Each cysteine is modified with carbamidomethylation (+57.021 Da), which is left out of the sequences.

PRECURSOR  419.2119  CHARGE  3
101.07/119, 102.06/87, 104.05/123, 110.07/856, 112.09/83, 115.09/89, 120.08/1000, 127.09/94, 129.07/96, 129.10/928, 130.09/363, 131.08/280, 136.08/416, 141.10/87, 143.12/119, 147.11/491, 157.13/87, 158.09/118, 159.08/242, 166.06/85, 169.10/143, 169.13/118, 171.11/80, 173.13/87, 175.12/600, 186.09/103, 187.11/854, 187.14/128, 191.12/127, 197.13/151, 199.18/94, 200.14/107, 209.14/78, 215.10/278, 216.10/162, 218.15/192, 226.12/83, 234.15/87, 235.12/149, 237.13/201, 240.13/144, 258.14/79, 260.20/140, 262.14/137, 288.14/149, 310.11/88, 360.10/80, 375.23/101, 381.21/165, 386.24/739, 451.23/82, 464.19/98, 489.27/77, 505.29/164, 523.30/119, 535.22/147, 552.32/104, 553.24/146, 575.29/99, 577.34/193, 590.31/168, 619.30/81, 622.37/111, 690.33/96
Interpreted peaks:
147.11	y1
262.14	y2
375.23	y3
489.27	y4
590.31	y5
310.11	b3
553.24	b6
129.10	y1-H2O
130.09	y1-NH3
464.19	b5-H2O
535.22	b6-H2O
110.07	immonium H
Sequence: GDHATAITNLDK
How sure: 0.99
Modifications: none
Calculated mass: 1254.6204 Da
Precursor error: -5.2 ppm
Bond coverage: 7 of 11
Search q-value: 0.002
Order not shown by the fragments: G1-H3, A4-A6

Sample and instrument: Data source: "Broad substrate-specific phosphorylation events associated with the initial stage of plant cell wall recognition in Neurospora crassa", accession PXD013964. The sample was sourced from Neurospora crassa. The sample: strain: FGSC 2489; genotype: wild type; medium: Vogel's salts, pre-grown on 2% sucrose; treatment: glucomannodextrins; dose: 2 mM; time: 2 minute. Digestion protease: trypsin. Recorded on Q Exactive.